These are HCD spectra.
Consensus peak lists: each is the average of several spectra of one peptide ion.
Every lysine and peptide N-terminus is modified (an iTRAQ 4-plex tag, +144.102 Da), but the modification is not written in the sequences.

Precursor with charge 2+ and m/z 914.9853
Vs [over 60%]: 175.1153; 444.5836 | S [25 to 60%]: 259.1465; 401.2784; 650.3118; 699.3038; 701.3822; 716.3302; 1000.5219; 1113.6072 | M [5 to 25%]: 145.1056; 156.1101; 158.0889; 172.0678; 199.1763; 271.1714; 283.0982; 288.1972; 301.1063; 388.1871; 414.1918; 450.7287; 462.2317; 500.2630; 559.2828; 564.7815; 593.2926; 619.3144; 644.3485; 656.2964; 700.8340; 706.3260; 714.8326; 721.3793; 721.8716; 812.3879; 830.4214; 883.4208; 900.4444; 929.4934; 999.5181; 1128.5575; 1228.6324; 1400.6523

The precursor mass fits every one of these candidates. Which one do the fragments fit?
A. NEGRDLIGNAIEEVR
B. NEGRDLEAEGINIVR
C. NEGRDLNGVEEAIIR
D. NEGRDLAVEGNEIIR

NEGRDLAVEGNEIIR, choice D.

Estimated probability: 99%
Explained peaks:
- y1, 175.1153
- y6, 701.3822
- b5-17, 699.3038
- b11^2, 650.3118
- y10, 1113.6072
- y3, 401.2784
- b5, 716.3302
- y9, 1000.5219
- b1, 259.1465
- b12^2, 714.8326
- y1-17, 158.0889
- tag ion, 145.1056
- y2-17, 271.1714
- b7-17, 883.4208
- y11, 1228.6324
- b6-17, 812.3879
- b7^2, 450.7287
- b7, 900.4444
- b9^2, 564.7815
- y7, 830.4214
- y13^2, 721.3793
- y13^2+i, 721.8716
- b8^2, 500.2630
- int EGN, 301.1063
- b9, 1128.5575
- b2, 388.1871
- b10^2, 593.2926
- y8, 929.4934
- y2, 288.1972
- b8, 999.5181
- int GN, 172.0678
- b12-17^2, 706.3260
- int EGN-18, 283.0982
- int GNEI, 414.1918